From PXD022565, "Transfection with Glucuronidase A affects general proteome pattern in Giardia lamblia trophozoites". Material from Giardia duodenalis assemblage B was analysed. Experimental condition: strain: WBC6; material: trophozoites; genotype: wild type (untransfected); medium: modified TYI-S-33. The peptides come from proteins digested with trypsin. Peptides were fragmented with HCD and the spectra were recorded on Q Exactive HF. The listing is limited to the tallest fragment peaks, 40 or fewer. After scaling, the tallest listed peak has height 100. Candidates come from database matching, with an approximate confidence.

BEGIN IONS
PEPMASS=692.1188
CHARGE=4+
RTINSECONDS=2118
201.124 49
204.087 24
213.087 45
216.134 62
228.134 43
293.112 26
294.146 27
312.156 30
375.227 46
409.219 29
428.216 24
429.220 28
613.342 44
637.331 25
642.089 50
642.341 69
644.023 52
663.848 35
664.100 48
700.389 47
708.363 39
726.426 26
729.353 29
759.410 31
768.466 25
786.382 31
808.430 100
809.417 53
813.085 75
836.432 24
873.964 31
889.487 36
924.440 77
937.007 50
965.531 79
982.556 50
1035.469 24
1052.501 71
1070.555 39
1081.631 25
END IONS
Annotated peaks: 375.227 is y3 | 700.389 is y6 | 982.556 is y9 | 1081.631 is y10 | 768.466 is y14^2+ | 965.531 is y17^2+ | 644.023 is y17^3+ | 813.085 is y21^3+ | 642.089 is y22^4+ | 663.848 is y23^4+ | 201.124 is b2 | 708.363 is b6 | 786.382 is b13^2+ | 759.410 is b20^3+ | 642.341 is y22^4+ 13C | 664.100 is y23^4+ 13C
Best hit: ISKYESQPC[Carbamidomethyl]HVELIVGPKPLDVEK (strong, 90%)
Chemical formula: C124H201N31O38S
Calculated monoisotopic mass: 2764.4470 Da
Error: -0.3 ppm
Matched intensity: 44%
Observed mass: 2764.446 Da